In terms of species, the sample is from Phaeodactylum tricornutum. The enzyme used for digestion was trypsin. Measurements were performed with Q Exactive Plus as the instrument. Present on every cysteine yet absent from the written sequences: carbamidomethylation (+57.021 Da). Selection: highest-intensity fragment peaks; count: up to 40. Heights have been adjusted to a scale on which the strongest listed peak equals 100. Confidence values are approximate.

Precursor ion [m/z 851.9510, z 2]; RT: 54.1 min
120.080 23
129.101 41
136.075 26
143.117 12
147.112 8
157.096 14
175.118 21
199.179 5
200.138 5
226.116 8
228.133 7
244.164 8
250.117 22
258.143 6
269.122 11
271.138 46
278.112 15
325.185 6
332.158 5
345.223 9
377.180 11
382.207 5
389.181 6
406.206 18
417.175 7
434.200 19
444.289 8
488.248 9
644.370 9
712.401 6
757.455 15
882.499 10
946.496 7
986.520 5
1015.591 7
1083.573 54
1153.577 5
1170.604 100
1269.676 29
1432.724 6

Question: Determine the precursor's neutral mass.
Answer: 1701.887 Da, found by subtracting 1.00728 from the m/z and multiplying the difference by 2.

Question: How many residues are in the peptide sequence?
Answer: 16 residues in total.

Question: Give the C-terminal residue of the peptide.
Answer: Arginine [R].

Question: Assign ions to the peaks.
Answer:
m/z 1170.604: y11
m/z 1083.573: y10
m/z 271.138: b3
m/z 129.101: a2
m/z 1269.676: y12
m/z 136.075: imm. Y
m/z 250.117: int NY-CO
m/z 175.118: y1
m/z 434.200: b4
m/z 406.206: a4
m/z 278.112: int NY
m/z 757.455: y7
m/z 157.096: b2
m/z 377.180: int VNY
m/z 644.370: y6
m/z 345.223: y3
m/z 444.289: y4
m/z 417.175: b4-NH3
m/z 1432.724: y13
m/z 986.520: y9
m/z 1153.577: y11-NH3

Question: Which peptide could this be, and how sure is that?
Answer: GVNYVSPNDIAEVAVR
How sure: 90%
Runners-up: none found

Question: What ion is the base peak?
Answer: The signal at m/z 1170.604 corresponds to y11, namely the last 11 residues (SPNDIAEVAVR), charge 1+.